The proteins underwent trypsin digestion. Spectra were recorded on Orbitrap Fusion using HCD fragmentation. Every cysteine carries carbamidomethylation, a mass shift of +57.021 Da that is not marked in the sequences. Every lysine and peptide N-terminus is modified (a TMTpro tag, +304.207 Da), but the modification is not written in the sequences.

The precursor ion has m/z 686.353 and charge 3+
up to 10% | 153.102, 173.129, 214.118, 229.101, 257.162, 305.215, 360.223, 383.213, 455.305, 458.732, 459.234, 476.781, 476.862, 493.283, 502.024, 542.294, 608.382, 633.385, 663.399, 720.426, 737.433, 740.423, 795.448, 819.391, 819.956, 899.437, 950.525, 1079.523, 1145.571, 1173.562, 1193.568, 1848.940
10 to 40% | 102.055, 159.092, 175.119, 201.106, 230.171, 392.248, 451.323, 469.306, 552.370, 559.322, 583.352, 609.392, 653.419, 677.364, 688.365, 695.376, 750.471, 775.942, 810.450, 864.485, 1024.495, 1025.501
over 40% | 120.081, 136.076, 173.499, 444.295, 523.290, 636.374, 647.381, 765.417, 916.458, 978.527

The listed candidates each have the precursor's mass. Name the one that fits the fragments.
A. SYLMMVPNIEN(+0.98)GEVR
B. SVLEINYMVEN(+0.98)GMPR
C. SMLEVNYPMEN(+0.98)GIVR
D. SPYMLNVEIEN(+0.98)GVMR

Option C. The b and y ion matches total 2 for A, 2 for B, 14 for C and 3 for D.

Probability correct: 0.99
Assigned peaks: immonium E 102.055 | immonium Y 136.076 | y1 175.119 | internal-PM-CO 201.106 | internal-VN 214.118 | internal-PM 229.101 | y2-NH3 257.162 | whole tag 305.215 | b1 392.248 | y4 444.295 | y8++ 458.732 | y8++ M+1 459.234 | b2 523.290 | y5-NH3 542.294 | y5 559.322 | a3 608.382 | b3 636.374 | y6 688.365 | b4 765.417 | b5 864.485 | y8-NH3 899.437 | y8 916.458 | b6 978.527 | y9 1079.523 | y10 1193.568